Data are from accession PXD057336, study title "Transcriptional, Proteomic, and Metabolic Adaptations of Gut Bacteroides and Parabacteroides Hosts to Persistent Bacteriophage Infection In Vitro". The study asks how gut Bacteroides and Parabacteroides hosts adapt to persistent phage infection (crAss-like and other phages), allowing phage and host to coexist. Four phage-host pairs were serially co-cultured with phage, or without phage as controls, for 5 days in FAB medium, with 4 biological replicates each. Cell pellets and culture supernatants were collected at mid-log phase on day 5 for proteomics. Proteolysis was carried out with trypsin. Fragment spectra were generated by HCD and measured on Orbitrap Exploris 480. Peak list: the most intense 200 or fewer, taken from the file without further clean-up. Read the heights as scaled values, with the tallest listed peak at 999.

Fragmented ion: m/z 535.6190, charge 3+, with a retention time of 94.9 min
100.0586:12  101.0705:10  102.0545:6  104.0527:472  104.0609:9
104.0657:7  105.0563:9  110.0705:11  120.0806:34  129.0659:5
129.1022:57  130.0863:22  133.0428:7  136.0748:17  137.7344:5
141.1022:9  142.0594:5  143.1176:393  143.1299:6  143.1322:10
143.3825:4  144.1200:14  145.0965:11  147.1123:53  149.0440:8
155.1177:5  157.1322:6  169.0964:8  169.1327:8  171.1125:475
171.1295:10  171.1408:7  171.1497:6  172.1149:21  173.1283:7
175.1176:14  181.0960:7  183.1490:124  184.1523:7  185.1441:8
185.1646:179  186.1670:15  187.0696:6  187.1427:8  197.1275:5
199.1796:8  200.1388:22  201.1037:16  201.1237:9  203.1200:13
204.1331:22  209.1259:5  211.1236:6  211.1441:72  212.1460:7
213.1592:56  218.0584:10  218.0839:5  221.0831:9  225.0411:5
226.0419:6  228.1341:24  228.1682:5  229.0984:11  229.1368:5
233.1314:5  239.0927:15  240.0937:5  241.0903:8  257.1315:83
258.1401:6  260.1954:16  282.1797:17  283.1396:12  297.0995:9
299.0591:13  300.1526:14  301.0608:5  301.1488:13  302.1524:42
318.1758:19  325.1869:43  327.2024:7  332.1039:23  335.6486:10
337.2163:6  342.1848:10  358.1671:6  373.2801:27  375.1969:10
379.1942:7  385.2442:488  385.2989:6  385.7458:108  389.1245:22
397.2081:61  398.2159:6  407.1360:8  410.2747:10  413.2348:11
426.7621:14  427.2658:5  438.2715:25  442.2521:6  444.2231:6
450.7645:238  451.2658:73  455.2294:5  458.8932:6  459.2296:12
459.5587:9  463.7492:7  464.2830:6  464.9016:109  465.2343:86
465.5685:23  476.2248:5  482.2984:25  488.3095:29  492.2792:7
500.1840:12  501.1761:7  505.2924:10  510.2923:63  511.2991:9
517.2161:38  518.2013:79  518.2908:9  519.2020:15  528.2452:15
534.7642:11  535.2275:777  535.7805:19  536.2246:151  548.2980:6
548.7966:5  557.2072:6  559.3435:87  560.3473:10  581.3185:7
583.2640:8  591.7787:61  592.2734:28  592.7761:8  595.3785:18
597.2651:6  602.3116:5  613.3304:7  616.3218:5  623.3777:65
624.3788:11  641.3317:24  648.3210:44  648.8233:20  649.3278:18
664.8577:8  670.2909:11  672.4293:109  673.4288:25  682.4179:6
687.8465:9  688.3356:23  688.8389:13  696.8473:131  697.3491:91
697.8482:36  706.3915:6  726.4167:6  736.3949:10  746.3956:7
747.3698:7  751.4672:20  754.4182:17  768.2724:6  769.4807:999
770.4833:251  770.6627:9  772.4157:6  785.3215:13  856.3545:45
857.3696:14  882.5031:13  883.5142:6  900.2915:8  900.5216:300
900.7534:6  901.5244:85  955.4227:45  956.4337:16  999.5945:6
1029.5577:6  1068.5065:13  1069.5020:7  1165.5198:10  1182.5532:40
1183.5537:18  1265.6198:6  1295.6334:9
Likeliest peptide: no confident match